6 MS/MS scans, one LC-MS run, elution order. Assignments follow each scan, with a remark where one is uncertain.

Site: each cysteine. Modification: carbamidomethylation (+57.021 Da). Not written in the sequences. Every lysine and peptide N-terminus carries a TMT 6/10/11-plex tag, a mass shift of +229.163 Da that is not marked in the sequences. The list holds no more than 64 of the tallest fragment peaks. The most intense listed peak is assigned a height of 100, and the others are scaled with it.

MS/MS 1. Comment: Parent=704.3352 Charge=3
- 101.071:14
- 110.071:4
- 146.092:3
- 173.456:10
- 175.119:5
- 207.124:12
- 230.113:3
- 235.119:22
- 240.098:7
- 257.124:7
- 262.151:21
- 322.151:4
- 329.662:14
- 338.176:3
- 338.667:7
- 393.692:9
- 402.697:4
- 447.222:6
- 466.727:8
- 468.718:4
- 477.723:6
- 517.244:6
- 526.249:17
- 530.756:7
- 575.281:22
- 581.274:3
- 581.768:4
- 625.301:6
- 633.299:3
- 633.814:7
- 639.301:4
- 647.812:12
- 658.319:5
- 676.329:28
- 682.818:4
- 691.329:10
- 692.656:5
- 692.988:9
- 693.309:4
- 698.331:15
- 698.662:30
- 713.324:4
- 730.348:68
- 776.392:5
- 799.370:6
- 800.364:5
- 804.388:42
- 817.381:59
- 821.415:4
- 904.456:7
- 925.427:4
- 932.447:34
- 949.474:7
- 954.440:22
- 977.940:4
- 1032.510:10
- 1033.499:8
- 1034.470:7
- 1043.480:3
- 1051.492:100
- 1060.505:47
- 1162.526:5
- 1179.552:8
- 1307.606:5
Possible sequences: not identified

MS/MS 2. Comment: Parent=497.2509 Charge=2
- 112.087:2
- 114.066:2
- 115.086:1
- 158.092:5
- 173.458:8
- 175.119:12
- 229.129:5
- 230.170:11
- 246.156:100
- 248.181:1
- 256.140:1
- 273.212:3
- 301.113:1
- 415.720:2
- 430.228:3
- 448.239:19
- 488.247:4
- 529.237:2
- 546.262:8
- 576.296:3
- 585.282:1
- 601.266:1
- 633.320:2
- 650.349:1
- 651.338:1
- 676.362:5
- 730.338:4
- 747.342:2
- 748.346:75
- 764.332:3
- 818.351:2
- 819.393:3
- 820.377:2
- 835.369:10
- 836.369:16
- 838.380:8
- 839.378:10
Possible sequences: {"M[+15.9949]ANADAR": "possible"}
Peak labels: 246.156 [y2] | 748.346 [b5] | 448.239 [b2] | 175.119 [y1] | 230.170 [cleaved tag] | 546.262 [y5] | 158.092 [y1-NH3] | 229.129 [y2-NH3] | 730.338 [b5-H2O] | 488.247 [prec-H2O²⁺] | 430.228 [b2-H2O] | 819.393 [b6] | 633.320 [b4] | 529.237 [y5-NH3] | 112.087 [R-NH3 immonium] | 301.113 [internal NAD]

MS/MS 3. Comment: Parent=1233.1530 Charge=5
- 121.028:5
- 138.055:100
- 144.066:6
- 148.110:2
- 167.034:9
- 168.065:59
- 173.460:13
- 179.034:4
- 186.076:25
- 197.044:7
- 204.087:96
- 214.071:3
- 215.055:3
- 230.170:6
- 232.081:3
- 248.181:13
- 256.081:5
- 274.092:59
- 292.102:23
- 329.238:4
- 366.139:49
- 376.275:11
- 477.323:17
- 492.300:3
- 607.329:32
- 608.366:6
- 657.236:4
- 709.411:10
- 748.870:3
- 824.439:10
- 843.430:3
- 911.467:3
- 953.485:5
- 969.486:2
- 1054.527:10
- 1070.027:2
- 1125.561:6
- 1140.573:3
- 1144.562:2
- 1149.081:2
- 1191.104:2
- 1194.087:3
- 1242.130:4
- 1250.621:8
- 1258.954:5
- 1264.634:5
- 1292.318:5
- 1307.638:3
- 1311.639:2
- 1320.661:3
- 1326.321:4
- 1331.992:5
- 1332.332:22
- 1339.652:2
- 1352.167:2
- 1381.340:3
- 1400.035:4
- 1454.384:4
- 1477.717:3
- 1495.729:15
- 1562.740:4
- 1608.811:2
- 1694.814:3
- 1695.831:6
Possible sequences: no peptide assigned

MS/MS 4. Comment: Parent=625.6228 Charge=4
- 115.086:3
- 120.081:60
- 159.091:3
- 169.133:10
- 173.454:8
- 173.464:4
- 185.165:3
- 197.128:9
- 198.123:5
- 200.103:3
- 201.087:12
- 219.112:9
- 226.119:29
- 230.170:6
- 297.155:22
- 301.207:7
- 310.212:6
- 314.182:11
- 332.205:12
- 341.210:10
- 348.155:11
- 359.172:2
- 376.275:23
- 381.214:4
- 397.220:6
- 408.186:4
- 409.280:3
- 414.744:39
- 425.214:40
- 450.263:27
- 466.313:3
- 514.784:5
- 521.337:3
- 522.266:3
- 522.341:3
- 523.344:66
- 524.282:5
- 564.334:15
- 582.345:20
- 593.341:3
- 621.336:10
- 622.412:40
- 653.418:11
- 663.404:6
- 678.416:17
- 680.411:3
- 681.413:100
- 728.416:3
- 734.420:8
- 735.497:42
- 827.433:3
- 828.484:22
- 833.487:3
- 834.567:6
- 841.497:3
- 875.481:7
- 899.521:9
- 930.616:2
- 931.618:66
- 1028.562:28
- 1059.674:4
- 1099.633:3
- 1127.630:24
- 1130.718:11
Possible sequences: unidentified

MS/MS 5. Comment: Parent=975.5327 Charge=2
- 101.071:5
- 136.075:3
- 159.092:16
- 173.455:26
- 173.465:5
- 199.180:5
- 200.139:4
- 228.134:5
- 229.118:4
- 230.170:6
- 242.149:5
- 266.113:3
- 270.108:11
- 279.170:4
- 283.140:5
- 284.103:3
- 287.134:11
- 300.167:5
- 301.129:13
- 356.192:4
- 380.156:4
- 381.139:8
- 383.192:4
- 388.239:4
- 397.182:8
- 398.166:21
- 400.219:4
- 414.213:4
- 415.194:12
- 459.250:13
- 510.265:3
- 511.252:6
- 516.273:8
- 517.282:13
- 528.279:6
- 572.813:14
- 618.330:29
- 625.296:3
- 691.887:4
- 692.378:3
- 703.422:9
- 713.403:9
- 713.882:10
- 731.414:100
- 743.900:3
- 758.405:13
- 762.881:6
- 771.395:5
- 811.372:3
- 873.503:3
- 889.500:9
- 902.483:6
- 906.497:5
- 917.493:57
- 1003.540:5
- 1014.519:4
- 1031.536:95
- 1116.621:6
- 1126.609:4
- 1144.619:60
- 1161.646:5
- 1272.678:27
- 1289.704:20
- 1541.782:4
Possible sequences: no confident match

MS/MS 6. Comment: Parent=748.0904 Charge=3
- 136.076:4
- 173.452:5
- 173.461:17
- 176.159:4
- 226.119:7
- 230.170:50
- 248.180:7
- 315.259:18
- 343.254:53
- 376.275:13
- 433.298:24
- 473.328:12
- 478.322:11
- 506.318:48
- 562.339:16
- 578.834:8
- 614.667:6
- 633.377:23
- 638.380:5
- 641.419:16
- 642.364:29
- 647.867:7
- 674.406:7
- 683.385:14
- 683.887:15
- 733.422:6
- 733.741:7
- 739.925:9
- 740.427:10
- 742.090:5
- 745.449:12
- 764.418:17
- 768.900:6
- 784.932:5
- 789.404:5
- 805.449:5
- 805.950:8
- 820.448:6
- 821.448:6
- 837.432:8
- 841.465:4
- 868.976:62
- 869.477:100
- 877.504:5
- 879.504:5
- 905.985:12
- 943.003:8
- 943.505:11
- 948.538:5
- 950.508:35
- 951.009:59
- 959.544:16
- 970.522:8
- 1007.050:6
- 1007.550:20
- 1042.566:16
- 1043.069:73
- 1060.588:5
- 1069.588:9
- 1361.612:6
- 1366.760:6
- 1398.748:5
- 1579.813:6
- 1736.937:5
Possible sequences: unknown

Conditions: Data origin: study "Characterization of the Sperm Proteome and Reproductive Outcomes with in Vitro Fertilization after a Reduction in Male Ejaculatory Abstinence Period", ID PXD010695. The origin of the sample is Homo sapiens. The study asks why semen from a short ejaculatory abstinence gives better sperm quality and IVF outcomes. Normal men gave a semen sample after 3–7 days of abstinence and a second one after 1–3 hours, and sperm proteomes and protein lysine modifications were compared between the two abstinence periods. Sample conditions: material: sperm from semen; clinical group: normal. The enzyme used for digestion was trypsin. MS instrument: Orbitrap Fusion | fragmentation: HCD.